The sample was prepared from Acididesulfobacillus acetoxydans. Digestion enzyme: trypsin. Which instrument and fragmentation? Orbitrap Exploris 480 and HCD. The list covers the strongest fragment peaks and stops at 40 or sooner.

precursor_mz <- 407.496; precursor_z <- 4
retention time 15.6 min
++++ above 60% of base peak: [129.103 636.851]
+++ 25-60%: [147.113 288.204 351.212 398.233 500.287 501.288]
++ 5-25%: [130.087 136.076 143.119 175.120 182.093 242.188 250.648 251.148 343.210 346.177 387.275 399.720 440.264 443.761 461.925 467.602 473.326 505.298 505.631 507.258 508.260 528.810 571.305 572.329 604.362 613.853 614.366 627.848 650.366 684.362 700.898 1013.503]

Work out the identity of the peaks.
y1-H2O 129.103; y11(2+) 636.851; y1 147.113; b11(2+) 627.848; y10(2+) 572.329; y12(3+) 467.602; y12(2+) 700.898; y13(3+) M+1 505.631; y13(3+) 505.298; y1-NH3 130.087; y7(2+) 443.761; y2-H2O 242.188; y9(2+) 528.810

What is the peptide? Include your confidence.
ILKESGLNRENLLK (99%)

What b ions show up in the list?
b11.

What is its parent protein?
Chaperone protein ClpB (clpB, A0A8S0WGE1), residues 128 to 141.